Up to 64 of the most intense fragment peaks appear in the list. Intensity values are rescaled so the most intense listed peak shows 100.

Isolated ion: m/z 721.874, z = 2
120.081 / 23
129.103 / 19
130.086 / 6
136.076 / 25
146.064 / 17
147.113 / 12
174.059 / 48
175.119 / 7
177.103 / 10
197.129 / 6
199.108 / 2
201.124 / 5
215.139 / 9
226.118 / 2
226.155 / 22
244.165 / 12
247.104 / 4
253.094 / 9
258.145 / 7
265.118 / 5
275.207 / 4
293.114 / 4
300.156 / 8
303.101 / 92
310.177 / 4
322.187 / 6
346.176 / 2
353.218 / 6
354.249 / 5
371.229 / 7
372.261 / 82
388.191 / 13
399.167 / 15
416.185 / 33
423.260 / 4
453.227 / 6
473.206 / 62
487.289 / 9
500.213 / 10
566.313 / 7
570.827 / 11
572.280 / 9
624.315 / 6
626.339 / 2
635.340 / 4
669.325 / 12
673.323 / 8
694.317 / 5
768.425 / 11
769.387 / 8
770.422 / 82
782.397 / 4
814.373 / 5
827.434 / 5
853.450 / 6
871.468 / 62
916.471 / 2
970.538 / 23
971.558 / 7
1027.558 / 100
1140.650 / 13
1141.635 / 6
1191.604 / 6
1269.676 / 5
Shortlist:
- (ac)-MEIGVTPWDPKK: very strong, 99%
Chemical formula: C66H103N15O19S | Calculated monoisotopic mass: 1441.7275 Da | Intensity explained: 78% | Backbone bonds with an ion: 10 of 11 | From protein: G protein-activated inward rectifier potassium channel 4 (KCNJ5, P48544) | Measured neutral mass: 1441.733 Da
Identified fragments:
m/z 129.103: y1-H2O+
m/z 130.086: y1-NH3+
m/z 146.064: a1+
m/z 147.113: y1+
m/z 174.059: b1+
m/z 199.108: internal TP
m/z 201.124: internal VT
m/z 226.155: internal PK
m/z 258.145: internal GVT
m/z 275.207: y2+
m/z 300.156: internal EIG
m/z 303.101: b2+
m/z 354.249: y3-H2O+
m/z 371.229: internal IGVT
m/z 372.261: y3+
m/z 388.191: a3+
m/z 399.167: internal PWD
m/z 416.185: b3+
m/z 473.206: b4+
m/z 487.289: y4+
m/z 500.213: internal TPWD
m/z 570.827: y10++
m/z 572.280: b5+
m/z 624.315: internal PWDPK
m/z 626.339: y11-H2O++
m/z 635.340: y11++
m/z 673.323: b6+
m/z 770.422: y6+
m/z 853.450: y7-H2O+
m/z 871.468: y7+
m/z 970.538: y8+
m/z 1027.558: y9+
m/z 1140.650: y10+
m/z 1269.676: y11+

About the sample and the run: The sample is from Homo sapiens. For these spectra the fragmentation method was HCD.